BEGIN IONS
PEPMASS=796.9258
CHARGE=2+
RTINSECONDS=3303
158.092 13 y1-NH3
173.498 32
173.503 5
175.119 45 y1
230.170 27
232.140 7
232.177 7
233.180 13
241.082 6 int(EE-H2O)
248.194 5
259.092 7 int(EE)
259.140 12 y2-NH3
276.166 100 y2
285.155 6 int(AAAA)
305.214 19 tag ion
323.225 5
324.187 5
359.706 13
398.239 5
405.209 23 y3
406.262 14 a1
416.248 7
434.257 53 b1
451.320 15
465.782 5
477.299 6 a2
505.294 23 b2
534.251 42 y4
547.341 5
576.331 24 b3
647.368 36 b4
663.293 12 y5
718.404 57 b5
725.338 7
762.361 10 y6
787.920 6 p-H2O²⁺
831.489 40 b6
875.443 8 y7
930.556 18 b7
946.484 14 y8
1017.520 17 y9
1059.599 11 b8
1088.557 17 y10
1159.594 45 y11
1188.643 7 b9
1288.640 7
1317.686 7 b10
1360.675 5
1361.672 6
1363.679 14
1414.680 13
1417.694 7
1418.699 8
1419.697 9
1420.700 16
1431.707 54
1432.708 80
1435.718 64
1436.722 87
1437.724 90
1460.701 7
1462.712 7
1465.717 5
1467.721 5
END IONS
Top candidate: (+304.21)-EAAAALVEEETR, probability 99%
Bonds covered: 11 of 11
Source protein: Pre-mRNA-splicing factor SPF27 (Bcas2, F7F5E6)
Residues: 30-41
Taxon: Rattus norvegicus
Neutral mass: 1591.837 Da
Residues the ladder does not order: none

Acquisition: Origin (species): Rattus norvegicus. Experimental condition: material: whole brain. Proteins were cut into peptides with trypsin. The spectra come from Orbitrap Fusion, and fragmentation was by HCD.